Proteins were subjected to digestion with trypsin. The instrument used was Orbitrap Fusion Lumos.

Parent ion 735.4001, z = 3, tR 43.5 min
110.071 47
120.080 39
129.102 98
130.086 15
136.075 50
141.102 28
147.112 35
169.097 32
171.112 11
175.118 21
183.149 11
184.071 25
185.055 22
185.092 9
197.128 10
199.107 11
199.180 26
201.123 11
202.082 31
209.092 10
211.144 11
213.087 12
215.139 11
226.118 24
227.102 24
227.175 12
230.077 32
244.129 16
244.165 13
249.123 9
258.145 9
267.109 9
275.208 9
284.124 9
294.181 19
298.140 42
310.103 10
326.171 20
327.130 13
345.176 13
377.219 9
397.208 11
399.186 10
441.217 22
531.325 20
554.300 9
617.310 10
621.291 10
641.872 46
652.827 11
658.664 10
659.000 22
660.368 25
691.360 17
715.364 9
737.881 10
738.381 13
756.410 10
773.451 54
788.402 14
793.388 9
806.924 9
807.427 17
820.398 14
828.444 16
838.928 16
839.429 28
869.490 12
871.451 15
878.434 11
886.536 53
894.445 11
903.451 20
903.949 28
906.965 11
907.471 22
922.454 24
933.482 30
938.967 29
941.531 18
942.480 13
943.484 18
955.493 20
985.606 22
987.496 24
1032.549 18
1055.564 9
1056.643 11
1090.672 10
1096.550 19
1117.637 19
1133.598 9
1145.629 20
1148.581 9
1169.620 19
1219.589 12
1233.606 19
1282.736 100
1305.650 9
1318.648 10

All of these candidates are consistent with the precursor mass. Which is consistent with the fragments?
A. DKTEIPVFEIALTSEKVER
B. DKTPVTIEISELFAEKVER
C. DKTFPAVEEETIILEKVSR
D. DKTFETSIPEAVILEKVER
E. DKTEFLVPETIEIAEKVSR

The answer is D.

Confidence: 0.99
Ions assigned: 175.118 -> y1, 531.325 -> y4, 660.368 -> y5, 773.451 -> y6, 886.536 -> y7, 985.606 -> y8, 1056.643 -> y9, 1282.736 -> y11, 641.872 -> y11²⁺, 244.129 -> b2, 345.176 -> b3, 621.291 -> b5, 922.454 -> b8, 1219.589 -> b11, 1318.648 -> b12, 226.118 -> b2-H2O, 227.102 -> b2-NH3, 298.140 -> internal PEA, 377.219 -> internal KTF, 397.208 -> internal PEAV, 120.080 -> immonium F
Likely interfering peptide: NDPAETTGLAHYLEHIM(+15.99)FK, charge 3, m/z 735.02; its peaks: 147.112 -> y1, 230.077 -> b2, 294.181 -> y2, 327.130 -> b3, 441.217 -> y3, 554.300 -> y4, 691.360 -> y5, 820.398 -> y6, 933.482 -> y7, 1096.550 -> y8, 1233.606 -> y9